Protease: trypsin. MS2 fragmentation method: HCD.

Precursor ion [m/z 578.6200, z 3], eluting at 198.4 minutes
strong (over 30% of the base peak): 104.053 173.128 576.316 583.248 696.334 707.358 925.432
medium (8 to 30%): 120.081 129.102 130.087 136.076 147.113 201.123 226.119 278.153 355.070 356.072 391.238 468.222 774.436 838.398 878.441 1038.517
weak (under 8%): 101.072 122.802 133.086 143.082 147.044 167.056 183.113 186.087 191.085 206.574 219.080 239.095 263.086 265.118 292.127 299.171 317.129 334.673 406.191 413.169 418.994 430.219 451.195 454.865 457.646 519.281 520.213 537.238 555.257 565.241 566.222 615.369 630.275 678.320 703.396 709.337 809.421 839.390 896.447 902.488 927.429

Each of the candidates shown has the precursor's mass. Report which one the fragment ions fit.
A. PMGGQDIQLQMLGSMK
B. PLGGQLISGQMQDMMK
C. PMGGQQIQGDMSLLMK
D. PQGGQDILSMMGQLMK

It's D: PQGGQDILSMMGQLMK. Totals of matched b and y ions: 2 for A, 2 for B, 3 for C and 14 for D.

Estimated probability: 99%
Ion assignments:
147.113,y1
278.153,y2
391.238,y3
576.316,y5
707.358,y6
838.398,y7
925.432,y8
1038.517,y9
226.119,b2
468.222,b5
583.248,b6
696.334,b7
809.421,b8
896.447,b9
129.102,y1-H2O
130.087,y1-NH3
451.195,b5-NH3
565.241,b6-H2O
566.222,b6-NH3
678.320,b7-H2O
878.441,b9-H2O
555.257,a6
173.128,LS-CO internal
183.113,LS-H2O internal
186.087,QG internal
191.085,SM-CO internal
201.123,LS internal
219.080,SM internal
263.086,MM internal
299.171,GQL internal
317.129,MGQ internal
101.072,immonium Q
104.053,immonium M